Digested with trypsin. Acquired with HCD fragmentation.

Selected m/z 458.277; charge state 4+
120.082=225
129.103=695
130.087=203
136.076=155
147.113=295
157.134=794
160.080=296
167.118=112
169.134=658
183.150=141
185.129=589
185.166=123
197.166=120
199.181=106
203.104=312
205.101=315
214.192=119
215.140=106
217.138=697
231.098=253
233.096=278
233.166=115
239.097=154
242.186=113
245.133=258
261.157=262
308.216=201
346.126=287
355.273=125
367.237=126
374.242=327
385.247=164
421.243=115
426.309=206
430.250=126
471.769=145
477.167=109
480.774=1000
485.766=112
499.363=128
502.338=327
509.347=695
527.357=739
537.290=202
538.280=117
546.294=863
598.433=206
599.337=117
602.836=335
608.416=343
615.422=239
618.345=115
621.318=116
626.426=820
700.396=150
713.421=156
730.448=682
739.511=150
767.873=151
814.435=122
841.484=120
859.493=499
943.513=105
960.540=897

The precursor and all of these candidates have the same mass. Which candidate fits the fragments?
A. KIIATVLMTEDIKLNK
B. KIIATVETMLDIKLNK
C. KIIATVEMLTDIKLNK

Answer A: KIIATVLMTEDIKLNK.

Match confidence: very strong
Assignments:
y1	147.113
y2	261.157
y3	374.242
y4	502.338
y5	615.422
y5++	308.216
y6	730.448
y7	859.493
y7++	430.250
y8	960.540
y8++	480.774
y9++	546.294
y10++	602.836
b2	242.186
b3	355.273
b4	426.309
b5	527.357
b6	626.426
b7	739.511
y1-H2O	129.103
y1-NH3	130.087
y6-NH3	713.421
y7-H2O	841.484
y7-H2O++	421.243
y8-NH3	943.513
y8-H2O++	471.769
y9-H2O++	537.290
b3-H2O++	169.134
b5-H2O	509.347
b6-H2O	608.416
b11-H2O++	599.337
a2	214.192
a5	499.363
a6	598.433
int(IA-CO)	157.134
int(IA)	185.129
int(TE-CO)	203.104
int(MT-CO)	205.101
int(LM-CO)	217.138
int(TE)	231.098
int(MT)	233.096
int(LM)	245.133
int(TED)	346.126
int(IATV)	385.247
int(MTED)	477.167